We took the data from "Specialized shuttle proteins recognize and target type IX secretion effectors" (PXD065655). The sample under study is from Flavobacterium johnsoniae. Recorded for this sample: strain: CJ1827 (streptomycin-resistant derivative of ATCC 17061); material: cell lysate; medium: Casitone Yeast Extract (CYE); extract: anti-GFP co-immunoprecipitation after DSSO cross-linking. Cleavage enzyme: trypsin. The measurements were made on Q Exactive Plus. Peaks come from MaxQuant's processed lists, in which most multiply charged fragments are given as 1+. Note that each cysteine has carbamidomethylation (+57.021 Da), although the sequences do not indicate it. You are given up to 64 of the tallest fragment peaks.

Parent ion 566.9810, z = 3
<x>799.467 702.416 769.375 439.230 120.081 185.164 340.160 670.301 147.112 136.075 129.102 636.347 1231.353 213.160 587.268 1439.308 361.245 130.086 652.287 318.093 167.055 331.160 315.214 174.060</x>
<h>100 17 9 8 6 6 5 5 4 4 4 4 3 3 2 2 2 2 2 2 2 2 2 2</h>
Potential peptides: {"VLDDSGVTIPGANVTLK": "90%"}
PTMs: none
Precursor error: +0.7 ppm
Bonds covered: 6 of 16
From protein: Outer membrane receptor proteins, mostly Fe transport (SAMN05444388_101690, A0A1M5H4G5)
Location: 36-52
Organism: Flavobacterium johnsoniae
Order not shown by the fragments: V1-L2, D3-G6, V7-I9, G11-V14, T15-L16
Peaks accounted for:
mz,ion
799.47,y8
702.42,y7
769.38,b8-18
439.23,internal PGANV
185.16,a2
340.16,internal PGAN
147.11,y1
129.10,y1-18
213.16,b2
587.27,b6
361.25,y3
130.09,y1-17
318.09,internal DDS